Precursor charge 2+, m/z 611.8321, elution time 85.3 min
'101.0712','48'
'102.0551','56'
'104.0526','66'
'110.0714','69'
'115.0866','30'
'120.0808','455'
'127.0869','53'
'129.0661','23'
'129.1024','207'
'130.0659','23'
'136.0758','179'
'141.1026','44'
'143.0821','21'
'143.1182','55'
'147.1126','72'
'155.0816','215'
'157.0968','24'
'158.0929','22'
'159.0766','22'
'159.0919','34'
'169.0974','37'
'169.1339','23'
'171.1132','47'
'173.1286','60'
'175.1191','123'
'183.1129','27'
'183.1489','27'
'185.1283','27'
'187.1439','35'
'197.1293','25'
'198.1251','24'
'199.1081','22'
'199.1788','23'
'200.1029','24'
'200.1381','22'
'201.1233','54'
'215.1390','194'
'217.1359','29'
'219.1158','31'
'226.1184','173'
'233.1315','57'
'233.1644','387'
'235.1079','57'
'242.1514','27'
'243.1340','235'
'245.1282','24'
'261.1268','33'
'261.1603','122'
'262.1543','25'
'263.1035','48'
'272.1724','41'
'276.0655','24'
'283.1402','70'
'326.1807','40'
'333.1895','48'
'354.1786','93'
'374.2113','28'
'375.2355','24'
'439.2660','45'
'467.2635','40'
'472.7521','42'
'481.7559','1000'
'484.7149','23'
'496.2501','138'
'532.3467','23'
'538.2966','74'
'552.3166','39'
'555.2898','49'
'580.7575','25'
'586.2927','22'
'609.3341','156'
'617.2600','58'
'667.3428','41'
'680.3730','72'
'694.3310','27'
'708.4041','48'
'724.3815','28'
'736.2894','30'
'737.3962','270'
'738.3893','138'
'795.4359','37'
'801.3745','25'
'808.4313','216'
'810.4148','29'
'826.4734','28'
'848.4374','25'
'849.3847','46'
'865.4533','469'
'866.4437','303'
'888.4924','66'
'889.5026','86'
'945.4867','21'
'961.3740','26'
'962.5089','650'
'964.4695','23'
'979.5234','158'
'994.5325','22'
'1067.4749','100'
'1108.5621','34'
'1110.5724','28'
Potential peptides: {"LFPGAGALYASR": 0.50, "LFPGAGAIYASR": 0.50}
The sequence fits with Ile and with Leu.
Explained peaks (first sequence):
175.12  y1
262.15  y2
333.19  y3
496.25  y4
609.33  y5
680.37  y6
737.40  y7
808.43  y8
865.45  y9
962.51  y10
481.76  y10++
555.29  y11++
261.16  b2
158.09  y1-NH3
245.13  y2-NH3
848.44  y9-NH3
945.49  y10-NH3
472.75  y10-H2O++
233.16  a2
101.07  internal GA-CO
127.09  internal PG-CO
129.07  internal GA
155.08  internal PG
159.08  internal AS
185.13  internal AL
200.10  internal AGA
226.12  internal PGA
235.11  internal YA
242.15  internal GAL
283.14  internal PGAG
354.18  internal PGAGA
467.26  internal PGAGAL
120.08  imm. F
136.08  imm. Y
Further peaks fit a co-eluting peptide: IELGAADYTLR (2+), giving b2 243.13, y4 552.32, y5 667.34, y9 979.52, y10 1108.56

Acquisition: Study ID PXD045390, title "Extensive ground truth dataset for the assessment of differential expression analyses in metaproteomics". The digest was prepared with trypsin. Acquired on Orbitrap Exploris 480 with HCD.